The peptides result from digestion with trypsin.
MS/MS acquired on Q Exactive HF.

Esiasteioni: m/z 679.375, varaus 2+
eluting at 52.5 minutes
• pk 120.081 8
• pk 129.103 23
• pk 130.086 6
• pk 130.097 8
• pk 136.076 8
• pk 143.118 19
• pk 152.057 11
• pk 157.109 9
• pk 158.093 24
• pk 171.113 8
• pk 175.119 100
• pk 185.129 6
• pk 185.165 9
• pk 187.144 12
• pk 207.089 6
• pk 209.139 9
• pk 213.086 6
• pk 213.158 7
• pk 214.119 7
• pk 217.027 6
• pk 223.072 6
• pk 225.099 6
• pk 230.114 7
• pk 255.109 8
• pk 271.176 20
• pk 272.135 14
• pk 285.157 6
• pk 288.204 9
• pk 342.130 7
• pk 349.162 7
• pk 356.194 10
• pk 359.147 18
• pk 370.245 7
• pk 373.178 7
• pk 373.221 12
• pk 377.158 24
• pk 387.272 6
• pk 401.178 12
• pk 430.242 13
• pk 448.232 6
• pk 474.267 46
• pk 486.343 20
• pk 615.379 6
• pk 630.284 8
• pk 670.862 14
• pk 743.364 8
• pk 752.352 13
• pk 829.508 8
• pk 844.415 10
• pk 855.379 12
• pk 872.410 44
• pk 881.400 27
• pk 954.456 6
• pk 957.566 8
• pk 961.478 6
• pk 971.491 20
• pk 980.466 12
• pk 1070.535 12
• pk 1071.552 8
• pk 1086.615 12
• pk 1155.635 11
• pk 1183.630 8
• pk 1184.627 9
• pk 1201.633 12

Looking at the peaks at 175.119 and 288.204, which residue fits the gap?
Here the gap is 113.085, a match for leucine or isoleucine (L/I) with its residue mass of 113.084.

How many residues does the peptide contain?
The peptide has 11 residues.

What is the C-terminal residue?
Residue: arginine (R).

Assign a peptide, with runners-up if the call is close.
{"RDEQTLEVVLR": "99%"}

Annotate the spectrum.
157.109 [y1-H2O]; 158.093 [y1-NH3]; 175.119 [y1]; 185.165 [internal-VL-CO]; 213.158 [internal-VL]; 230.114 [internal-QT]; 255.109 [b2-NH3]; 271.176 [y2-NH3]; 272.135 [b2]; 288.204 [y2]; 370.245 [y3-NH3]; 373.178 [a3]; 387.272 [y3]; 401.178 [b3]; 486.343 [y4]; 615.379 [y5]; 630.284 [b5]; 670.862 [prec-NH3++]; 743.364 [b6]; 829.508 [y7]; 844.415 [a7]; 855.379 [b7-NH3]; 872.410 [b7]; 954.456 [b8-NH3]; 957.566 [y8]; 971.491 [b8]; 1070.535 [b9]; 1086.615 [y9]; 1155.635 [a10]; 1183.630 [b10]; 1184.627 [y10-NH3]; 1201.633 [y10]

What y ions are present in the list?
y1, y2, y3, y4, y5, y7, y8, y9 and y10.

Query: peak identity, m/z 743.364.
Identity of m/z 743.364: b6 - the first 6 residues (RDEQTL), charge 1+.

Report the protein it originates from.
Nucleoid-associated protein PMI0825 (PMI0825, B4ET92, Proteus mirabilis), residues 16 to 26.

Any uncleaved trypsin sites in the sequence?
1 found, after R1.